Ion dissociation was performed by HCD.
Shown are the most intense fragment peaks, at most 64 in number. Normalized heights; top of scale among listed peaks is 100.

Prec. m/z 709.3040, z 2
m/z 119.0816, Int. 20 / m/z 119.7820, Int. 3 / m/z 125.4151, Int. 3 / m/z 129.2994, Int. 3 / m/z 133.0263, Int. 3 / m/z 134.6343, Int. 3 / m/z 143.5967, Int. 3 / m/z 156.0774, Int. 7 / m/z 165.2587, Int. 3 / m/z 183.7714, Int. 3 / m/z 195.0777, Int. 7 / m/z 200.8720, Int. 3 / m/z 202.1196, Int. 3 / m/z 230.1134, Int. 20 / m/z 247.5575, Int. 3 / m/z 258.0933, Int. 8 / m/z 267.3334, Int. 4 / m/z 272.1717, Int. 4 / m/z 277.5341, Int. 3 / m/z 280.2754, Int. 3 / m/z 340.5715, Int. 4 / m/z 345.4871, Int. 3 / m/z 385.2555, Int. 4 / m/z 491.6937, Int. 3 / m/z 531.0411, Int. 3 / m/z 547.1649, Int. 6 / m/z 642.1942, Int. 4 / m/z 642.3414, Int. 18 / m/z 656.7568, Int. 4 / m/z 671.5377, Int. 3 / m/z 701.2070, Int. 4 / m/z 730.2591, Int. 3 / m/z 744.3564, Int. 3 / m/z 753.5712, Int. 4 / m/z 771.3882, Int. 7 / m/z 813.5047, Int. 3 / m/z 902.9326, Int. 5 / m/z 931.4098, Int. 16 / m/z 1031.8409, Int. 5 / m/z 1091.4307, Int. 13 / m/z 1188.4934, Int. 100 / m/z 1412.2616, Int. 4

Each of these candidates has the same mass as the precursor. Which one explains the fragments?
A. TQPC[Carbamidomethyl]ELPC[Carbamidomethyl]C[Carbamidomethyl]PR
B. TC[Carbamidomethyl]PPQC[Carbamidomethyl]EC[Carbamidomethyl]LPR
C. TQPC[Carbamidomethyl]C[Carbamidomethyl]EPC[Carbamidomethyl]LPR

Choose C, TQPC[Carbamidomethyl]C[Carbamidomethyl]EPC[Carbamidomethyl]LPR. Number of matched b and y ions: 5 for A, 2 for B and 8 for C.

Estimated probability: 99%
Assigned peaks: {"y9": 1188.4934, "b2": 230.1134, "y5": 642.3414, "y7": 931.4098, "y8": 1091.4307, "y6": 771.3882, "internal PC[Carbamidomethyl]C[Carbamidomethyl]E": 547.1649, "y2": 272.1717, "y3": 385.2555, "a2": 202.1196}